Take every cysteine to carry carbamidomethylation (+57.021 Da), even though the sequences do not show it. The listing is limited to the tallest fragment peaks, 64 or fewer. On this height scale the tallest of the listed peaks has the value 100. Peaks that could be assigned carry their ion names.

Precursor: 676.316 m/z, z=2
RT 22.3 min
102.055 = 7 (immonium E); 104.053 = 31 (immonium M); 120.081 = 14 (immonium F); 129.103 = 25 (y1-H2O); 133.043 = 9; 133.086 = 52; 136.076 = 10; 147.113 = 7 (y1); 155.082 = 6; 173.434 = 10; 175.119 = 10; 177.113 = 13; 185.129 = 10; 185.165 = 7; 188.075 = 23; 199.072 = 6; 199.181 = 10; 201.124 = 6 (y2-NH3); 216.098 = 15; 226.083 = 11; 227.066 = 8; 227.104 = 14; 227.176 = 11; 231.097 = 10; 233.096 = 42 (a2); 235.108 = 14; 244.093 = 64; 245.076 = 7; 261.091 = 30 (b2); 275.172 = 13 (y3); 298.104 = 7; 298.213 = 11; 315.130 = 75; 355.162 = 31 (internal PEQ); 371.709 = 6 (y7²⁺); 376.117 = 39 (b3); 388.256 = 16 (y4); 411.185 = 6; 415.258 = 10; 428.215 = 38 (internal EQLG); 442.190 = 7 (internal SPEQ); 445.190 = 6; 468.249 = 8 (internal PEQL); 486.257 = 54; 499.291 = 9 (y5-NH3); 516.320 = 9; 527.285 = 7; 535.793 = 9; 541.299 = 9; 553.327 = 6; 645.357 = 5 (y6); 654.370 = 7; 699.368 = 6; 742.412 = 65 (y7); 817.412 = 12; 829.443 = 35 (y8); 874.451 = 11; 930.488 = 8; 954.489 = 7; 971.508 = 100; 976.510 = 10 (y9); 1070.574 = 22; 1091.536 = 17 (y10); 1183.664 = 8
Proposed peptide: MEDFSPEQLGAK - 99%
Modified residues: none
Theoretical neutral mass: 1350.6126 Da
Backbone bonds with an ion: 8 of 11
Observed mass: 1350.617 Da
Peptide ends: one end was not made by the enzyme

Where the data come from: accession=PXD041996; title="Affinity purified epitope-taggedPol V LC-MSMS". Origin (species): Arabidopsis thaliana. Experimental condition: strain: T87 cell line; material: cultured cells; genotype: stably expressing 3xFLAG-10xHis-NRPE1 and GFP; extract: anti-FLAG affinity purified Pol V complex; medium: JPL3 medium. Proteolytic enzyme: trypsin. Fragmentation: HCD; instrument: Q Exactive.